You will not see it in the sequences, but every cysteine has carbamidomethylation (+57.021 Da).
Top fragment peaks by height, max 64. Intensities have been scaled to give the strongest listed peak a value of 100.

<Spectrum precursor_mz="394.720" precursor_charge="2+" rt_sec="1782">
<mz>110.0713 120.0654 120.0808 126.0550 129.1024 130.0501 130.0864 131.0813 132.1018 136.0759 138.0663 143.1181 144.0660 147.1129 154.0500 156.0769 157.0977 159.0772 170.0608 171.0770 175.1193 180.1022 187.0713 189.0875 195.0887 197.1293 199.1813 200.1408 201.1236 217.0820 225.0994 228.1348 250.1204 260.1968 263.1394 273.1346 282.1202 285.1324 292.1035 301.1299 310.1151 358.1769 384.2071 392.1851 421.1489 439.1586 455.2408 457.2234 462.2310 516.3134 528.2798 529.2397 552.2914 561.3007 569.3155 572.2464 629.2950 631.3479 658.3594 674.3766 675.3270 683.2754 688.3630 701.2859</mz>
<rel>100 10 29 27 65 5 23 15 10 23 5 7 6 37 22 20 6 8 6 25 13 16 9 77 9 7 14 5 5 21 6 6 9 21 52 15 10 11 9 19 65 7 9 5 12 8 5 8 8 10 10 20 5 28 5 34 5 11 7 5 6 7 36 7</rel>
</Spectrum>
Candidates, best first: no peptide assigned
Neutral mass: 787.425 Da

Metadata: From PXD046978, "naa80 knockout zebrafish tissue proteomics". Sample origin: Danio rerio. Recorded for this sample: material: gut; genotype: wild type. Proteolysis: trypsin. Spectra were recorded on Orbitrap Exploris 480 using HCD fragmentation.